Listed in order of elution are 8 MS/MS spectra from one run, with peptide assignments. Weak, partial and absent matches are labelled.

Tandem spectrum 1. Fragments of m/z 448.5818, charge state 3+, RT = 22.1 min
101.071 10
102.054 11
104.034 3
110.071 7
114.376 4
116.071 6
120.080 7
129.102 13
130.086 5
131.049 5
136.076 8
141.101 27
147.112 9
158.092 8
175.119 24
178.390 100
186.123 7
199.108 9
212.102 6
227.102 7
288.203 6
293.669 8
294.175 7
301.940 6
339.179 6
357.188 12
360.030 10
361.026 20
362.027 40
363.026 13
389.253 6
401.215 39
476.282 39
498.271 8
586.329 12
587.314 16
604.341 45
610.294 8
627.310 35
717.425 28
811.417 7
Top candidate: [+57.0215]-KTNPEIQSTLR
Probability correct: 60%
Other contenders: K[+57.0215]TNPEIQSTLR [5%]; none of these [35%]
Peak annotations (best match): y5 = 604.341 | b3 = 401.215 | y4 = 476.282 | b5 = 627.310 | y6 = 717.425 | y1 = 175.119 | y5-NH3 = 587.314 | y5-H2O = 586.329 | Imm-E = 102.054 | Imm-Q = 101.071 | internal-PE-CO = 199.108 | b4 = 498.271 | y1-NH3 = 158.092 | y5-H2O++ = 293.669 | b1 = 186.123 | internal-PE = 227.102 | y2 = 288.203 | y3 = 389.253 | internal-NP = 212.102

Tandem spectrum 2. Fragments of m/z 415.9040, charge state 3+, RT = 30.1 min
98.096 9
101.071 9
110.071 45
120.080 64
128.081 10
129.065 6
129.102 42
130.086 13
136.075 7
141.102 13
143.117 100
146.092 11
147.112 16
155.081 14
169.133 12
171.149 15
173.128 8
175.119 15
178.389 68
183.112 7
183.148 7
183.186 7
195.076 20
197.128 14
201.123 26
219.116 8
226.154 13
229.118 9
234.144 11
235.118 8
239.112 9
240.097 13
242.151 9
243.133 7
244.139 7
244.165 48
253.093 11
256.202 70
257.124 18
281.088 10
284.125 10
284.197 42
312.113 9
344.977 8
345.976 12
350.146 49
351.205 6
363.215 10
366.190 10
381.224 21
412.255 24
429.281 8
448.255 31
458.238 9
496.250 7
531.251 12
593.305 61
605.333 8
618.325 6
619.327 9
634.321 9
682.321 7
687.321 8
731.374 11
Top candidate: [+57.0215]-ILQQIPDHPK
Probability correct: 70%
Other contenders: none of these [30%]
Peak annotations: a1 = 143.117 | a2 = 256.202 | y5 = 593.305 | internal-PDH = 350.146 | y2 = 244.165 | Imm-H = 110.071 | y1-H2O = 129.102 | b2 = 284.197 | b3 = 412.255 | y3 = 381.224 | y1 = 147.112 | y2-H2O = 226.154 | y1-NH3 = 130.086 | y3-H2O = 363.215 | Imm-Q = 101.071 | y4 = 496.250

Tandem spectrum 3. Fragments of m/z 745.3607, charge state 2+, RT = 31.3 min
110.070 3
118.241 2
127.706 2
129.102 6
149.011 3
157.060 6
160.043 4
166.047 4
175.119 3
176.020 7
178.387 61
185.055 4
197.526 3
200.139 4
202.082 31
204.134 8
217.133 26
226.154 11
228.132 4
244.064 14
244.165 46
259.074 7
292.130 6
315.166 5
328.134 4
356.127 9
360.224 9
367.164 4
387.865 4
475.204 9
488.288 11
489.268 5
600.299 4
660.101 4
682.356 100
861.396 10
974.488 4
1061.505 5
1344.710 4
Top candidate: unassigned

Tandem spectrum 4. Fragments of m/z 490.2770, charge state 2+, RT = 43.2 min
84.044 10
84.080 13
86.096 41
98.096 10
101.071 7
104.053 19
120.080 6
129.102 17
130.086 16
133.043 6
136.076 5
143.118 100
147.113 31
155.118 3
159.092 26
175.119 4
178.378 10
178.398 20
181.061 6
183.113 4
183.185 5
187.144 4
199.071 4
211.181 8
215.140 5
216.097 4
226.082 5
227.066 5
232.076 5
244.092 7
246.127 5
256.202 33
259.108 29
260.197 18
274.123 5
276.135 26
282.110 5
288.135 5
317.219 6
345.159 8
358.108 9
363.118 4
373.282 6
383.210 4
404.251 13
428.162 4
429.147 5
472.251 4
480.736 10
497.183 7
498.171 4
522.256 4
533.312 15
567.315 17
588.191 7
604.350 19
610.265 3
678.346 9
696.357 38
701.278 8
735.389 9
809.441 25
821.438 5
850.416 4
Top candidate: [+57.0215]-LLEYSGLK
Probability correct: 85%
Other contenders: none of these [15%]
Modifications: carbamidomethylation on the N-terminus
Order taken from the database: none
Peak annotations: a1 = 143.118 | Imm-L/I = 86.096 | y6 = 696.357 | a2 = 256.202 | y1 = 147.113 | y7 = 809.441 | y2 = 260.197 | y1-H2O = 129.102 | y5 = 567.315 | y1-NH3 = 130.086 | y4 = 404.251 | Imm-K-NH3 = 84.080 | Imm-E-H2O = 84.044 | y6-H2O = 678.346 | y3 = 317.219 | Imm-Y = 136.076

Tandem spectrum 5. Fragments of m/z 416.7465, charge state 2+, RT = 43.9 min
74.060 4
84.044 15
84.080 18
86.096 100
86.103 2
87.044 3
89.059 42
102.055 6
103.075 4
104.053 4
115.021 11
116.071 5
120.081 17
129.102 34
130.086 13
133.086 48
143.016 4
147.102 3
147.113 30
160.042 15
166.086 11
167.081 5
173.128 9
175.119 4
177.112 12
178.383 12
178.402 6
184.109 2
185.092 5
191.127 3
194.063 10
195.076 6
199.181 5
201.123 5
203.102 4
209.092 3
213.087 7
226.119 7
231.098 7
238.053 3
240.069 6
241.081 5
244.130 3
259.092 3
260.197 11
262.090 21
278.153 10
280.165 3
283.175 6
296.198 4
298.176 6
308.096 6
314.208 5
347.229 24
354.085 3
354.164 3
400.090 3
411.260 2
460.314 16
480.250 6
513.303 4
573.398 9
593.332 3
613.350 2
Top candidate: EELLSLK as its M+1 isotope
Probability correct: 50%
Other contenders: EEIISLK as its M+1 isotope [50%]
Peak annotations (best match): Imm-L/I = 86.096 | y1-H2O = 129.102 | y1 = 147.113 | y3 = 347.229 | Imm-K-NH3 = 84.080 | y4 = 460.314 | Imm-E-H2O = 84.044 | y1-NH3 = 130.086 | y2 = 260.197 | y5 = 573.398 | a2 = 231.098 | a1 = 102.055 | b2-H2O = 241.081 | internal-LLS = 314.208 | internal-LLS-H2O = 296.198 | b2 = 259.092 | b3-H2O = 354.164

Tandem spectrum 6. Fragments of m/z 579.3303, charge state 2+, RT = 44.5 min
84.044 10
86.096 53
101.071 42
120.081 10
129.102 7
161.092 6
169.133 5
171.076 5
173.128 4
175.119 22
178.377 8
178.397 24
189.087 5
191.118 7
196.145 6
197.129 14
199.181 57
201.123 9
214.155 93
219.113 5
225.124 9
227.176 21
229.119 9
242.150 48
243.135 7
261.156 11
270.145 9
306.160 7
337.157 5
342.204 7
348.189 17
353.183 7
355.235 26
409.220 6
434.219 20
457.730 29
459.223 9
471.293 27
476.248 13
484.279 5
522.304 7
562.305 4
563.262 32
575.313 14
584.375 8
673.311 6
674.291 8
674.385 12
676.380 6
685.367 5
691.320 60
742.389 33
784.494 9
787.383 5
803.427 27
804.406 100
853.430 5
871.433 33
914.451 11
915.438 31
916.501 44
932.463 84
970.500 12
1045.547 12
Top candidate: [+57.0215]-ALLEVVQSGGK
Probability correct: 55%
Other contenders: none of these [45%]
Peak annotations: a2 = 214.155 | Imm-L/I = 86.096 | b2 = 242.150 | a1 = 101.071 | y8 = 803.427 | b3 = 355.235 | y4 = 348.189 | y6 = 575.313 | y5 = 476.248 | y7 = 674.385 | y3 = 261.156 | Imm-E-H2O = 84.044 | y5-NH3 = 459.223 | y1-H2O = 129.102 | internal-LEV = 342.204 | b4 = 484.279

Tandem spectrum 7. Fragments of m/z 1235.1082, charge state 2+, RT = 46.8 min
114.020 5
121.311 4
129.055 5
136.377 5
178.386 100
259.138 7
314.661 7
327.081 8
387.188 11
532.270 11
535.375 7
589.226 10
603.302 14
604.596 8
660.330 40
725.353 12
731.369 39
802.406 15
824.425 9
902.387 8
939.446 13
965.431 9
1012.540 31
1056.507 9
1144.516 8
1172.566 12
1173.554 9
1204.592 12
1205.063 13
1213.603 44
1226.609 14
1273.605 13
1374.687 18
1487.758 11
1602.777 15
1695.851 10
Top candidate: TRVTGDHVDLTTC[+57.0215]PLAAGAQQEK as its M+1 isotope
Probability correct: 90%
Modifications: carbamidomethylation on C13
Order taken from the database: T1-V3, T4-V8, P14-L15, Q20-K23
Peak annotations: y6 = 660.330 | y7 = 731.369 | y10 = 1012.540 | y13 = 1374.687 | y8 = 802.406 | y15 = 1602.777 | y5 = 603.302 | y12 = 1273.605 | y11 = 1172.566 | y14 = 1487.758 | y3-NH3 = 387.188 | y4 = 532.270 | y20++ = 1056.507

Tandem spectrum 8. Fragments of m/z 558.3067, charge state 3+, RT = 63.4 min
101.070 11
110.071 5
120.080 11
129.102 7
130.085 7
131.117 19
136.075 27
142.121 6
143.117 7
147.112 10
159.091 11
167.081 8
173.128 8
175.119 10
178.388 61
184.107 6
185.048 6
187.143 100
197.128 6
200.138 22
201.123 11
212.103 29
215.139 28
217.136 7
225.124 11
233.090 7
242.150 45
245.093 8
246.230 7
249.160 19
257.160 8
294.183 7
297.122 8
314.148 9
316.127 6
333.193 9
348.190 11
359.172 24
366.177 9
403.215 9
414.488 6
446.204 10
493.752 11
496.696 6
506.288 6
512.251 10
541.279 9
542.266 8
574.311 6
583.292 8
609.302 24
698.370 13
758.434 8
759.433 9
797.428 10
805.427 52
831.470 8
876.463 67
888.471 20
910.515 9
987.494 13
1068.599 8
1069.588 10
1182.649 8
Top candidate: TIIYNGTLVHEVWK
Probability correct: 99%
Modifications: none
Order taken from the database: T1-I2, I3-Y4, H10-V12
Peak annotations: a2 = 187.143 | b2 = 215.139 | Imm-Y = 136.075 | y5 = 698.370 | Imm-W = 159.091 | y1 = 147.112 | y6 = 797.428 | y7 = 910.515 | internal-VHE = 366.177 | y2 = 333.193 | y10 = 1182.649 | y10-NH3++ = 583.292 | y9 = 1068.599 | y1-NH3 = 130.085 | y1-H2O = 129.102 | y8++ = 506.288 | b2-H2O = 197.128 | Imm-H = 110.071

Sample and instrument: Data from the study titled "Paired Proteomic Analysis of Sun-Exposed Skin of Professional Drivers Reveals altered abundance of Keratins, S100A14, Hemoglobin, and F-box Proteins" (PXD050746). The biological material was derived from Homo sapiens. Proteins were proteolysed with trypsin. Spectra from Orbitrap Fusion Lumos, fragmentation method HCD.